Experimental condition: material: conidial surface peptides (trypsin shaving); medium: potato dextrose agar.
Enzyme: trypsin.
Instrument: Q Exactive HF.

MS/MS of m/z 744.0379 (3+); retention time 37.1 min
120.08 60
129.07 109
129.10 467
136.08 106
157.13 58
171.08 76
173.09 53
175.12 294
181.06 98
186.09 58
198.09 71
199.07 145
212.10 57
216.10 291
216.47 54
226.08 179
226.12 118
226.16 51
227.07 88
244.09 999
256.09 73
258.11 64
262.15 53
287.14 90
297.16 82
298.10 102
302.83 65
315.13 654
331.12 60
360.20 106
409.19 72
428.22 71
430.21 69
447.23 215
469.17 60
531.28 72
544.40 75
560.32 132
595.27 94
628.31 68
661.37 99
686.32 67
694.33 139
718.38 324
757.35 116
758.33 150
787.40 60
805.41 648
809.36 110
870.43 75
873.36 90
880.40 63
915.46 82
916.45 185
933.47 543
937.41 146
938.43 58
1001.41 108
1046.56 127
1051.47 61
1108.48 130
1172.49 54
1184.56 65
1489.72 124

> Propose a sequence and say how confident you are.
NEAIANKGEQEIQSGTLSGQR (0.99)

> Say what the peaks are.
y1 (175.12), AN internal (186.09), a2 (216.10), b2-H2O (226.08), b2-NH3 (227.07), b2 (244.09), EQ internal (258.11), a3 (287.14), b3-NH3 (298.10), b3 (315.13), y3 (360.20), b4 (428.22), y4-NH3 (430.21), y4 (447.23), y5 (560.32), y6 (661.37), y7 (718.38), y8-H2O (787.40), y8 (805.41), y9-H2O (915.46), y9-NH3 (916.45), y9 (933.47), y10 (1046.56), b11 (1184.56), y14 (1489.72)

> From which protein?
Uncharacterized protein (CNMCM8927_008205, A0AAN5YVF2, Aspergillus lentulus), residues 273 to 293 (not unique: other genes encoding it, 1).

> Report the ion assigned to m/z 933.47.
The m/z 933.47 peak is y9, meaning the last 9 residues (QSGTLSGQR), charge 1+.

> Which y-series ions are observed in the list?
y1, y3, y4, y5, y6, y7, y8, y9, y10 and y14.

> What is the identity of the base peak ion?
m/z 244.09 is b2: the first 2 residues (NE), charge 1+.